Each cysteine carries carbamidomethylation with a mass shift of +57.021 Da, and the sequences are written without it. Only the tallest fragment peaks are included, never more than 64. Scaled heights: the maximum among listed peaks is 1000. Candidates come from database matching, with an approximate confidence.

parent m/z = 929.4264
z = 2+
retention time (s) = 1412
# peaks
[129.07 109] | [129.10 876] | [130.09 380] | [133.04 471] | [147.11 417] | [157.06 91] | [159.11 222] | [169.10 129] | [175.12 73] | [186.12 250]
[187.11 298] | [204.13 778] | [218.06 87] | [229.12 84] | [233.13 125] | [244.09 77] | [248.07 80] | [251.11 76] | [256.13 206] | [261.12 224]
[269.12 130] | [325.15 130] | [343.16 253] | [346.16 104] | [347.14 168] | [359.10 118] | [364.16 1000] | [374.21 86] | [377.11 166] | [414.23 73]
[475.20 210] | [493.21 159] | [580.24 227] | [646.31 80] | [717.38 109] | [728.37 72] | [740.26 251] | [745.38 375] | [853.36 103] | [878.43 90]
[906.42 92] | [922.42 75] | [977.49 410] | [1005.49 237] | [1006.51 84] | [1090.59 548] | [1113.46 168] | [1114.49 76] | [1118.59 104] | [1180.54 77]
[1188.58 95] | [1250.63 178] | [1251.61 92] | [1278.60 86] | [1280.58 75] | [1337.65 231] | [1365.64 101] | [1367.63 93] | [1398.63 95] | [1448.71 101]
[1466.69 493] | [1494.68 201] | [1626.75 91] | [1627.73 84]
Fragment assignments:
147.11  y1
204.13  y2
364.16  y3
493.21  y4
580.24  y5
740.26  y6
853.36  y7
1113.46  y9
1398.63  y11
187.11  b2
745.38  b7
1005.49  b9
1118.59  b10
1278.60  b11
1365.64  b12
1494.68  b13
129.10  y1-H2O
130.09  y1-NH3
186.12  y2-H2O
346.16  y3-H2O
347.14  y3-NH3
475.20  y4-H2O
169.10  b2-H2O
256.13  b3-H2O
343.16  b4-H2O
728.37  b7-NH3
159.11  a2
717.38  a7
1090.59  a10
1337.65  a12
1466.69  a13
218.06  internal CG
229.12  internal VE
233.13  internal PY-CO
248.07  internal CS
261.12  internal PY
359.10  internal CSE-H2O
374.21  internal PYI
377.11  internal CSE
133.04  imm. C(cam)
Putative peptide: VSSSVERPYICSECGK (prob. 99%)
Calculated monoisotopic mass: 1856.8397 Da
Intensity explained: 80%
Bonds covered: 10 of 15

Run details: The sample: run type: standard. The data were collected using HCD fragmentation. Source: synthetic peptides.